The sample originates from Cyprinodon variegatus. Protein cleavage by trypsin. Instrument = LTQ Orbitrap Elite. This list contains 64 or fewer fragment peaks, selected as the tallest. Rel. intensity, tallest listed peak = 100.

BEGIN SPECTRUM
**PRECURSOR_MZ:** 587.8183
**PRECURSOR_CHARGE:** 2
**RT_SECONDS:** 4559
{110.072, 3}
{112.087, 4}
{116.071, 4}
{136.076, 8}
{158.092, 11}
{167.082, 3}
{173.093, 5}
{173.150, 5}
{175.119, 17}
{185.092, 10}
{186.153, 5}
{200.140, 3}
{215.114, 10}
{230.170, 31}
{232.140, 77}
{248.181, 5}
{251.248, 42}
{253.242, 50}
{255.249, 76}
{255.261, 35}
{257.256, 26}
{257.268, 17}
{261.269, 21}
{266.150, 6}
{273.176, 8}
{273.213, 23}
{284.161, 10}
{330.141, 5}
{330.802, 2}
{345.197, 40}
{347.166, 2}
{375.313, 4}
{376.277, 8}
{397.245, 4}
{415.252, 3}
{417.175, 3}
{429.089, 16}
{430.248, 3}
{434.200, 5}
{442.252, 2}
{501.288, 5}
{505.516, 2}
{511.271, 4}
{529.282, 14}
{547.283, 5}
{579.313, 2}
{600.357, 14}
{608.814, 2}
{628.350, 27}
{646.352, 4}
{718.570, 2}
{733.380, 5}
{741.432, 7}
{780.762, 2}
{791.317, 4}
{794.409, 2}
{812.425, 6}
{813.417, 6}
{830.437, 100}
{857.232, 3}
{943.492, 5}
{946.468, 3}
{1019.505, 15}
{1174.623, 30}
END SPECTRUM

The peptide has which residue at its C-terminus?
Arginine (R).

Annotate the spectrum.
y1 +R 175.119; y2 +G 232.140; y3 +N(deam) 347.166; y4 +S 434.200; y5 +L 547.283; y6 +V 646.352; y7 +S 733.380; y8 +P 830.437; b1 +(tmt)-D 345.197; b2 +P 442.252; b3 +S 529.282; b4 +V 628.350; b5 +L 741.432; b7 +SN(deam) 943.492; y1-NH3 158.092; y2-NH3 215.114; y3-NH3 330.141; y4-NH3 417.175; y8-H2O 812.425; y8-NH3 813.417; b3-H2O 511.271; a3 501.288; a4 600.357; p 1174.623; int. PS-H2O 167.082; int. PS 185.092; int. PSV-H2O 266.150; int. PSV 284.161; int. PSVL 397.245; imm. R-NH3 112.087; tag ion 230.170

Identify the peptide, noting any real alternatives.
(tmt)-DPSVLSN(deam)GR (99%)

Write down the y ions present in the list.
y1, y2, y3, y4, y5, y6, y7 and y8.

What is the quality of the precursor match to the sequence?
Error +2.4 ppm vs. calculated m/z 587.8169.

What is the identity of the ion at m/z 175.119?
The peak at m/z 175.119 is y1: the last residue (R), charge 1+.